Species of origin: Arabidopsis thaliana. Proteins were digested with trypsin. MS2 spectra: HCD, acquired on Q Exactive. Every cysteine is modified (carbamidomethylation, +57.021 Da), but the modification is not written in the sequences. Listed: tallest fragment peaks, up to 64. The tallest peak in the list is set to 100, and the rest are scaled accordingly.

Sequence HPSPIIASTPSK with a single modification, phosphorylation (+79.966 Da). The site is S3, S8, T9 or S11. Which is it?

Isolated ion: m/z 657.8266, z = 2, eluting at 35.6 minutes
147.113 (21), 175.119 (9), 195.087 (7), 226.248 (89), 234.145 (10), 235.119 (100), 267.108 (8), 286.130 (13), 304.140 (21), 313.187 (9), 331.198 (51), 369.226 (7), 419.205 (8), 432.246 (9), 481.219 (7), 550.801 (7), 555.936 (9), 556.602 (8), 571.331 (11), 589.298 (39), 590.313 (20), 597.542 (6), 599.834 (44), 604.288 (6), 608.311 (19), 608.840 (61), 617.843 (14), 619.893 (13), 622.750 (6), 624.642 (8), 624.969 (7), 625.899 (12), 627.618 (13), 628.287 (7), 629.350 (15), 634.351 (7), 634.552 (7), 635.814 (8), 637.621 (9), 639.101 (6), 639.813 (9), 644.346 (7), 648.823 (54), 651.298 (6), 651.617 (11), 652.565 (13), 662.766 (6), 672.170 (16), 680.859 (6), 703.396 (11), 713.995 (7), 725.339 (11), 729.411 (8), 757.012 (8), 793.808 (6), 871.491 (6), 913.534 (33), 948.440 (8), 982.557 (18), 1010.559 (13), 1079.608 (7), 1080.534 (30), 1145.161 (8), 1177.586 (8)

S3 carries the modification: HPS(+79.97)PIIASTPSK. The observation of y6 at 590.313, y7 at 703.396 and y9 at 913.534 is consistent with S3 and inconsistent with S8. There is a fit between y6 at 590.313, y7 at 703.396 and y9 at 913.534 and S3, and none between y6 at 590.313, y7 at 703.396 and y9 at 913.534 and T9. S3 accounts for y3 at 331.198, y6 at 590.313 and y9 at 913.534, which S11 cannot do.

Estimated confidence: 99%
Interpreted peaks: y1 = 147.113, y2 = 234.145, b2 = 235.119, b3-H3PO4 = 304.140, y3-H2O = 313.187, y3 = 331.198, y4 = 432.246, y11^2 = 589.298, y6 = 590.313, precursor-H3PO4^2 = 608.840, precursor-H2O^2 = 648.823, y7 = 703.396, b6 = 725.339, y9 = 913.534, y10-H3PO4 = 982.557, y11-H3PO4 = 1079.608, y10 = 1080.534, y11 = 1177.586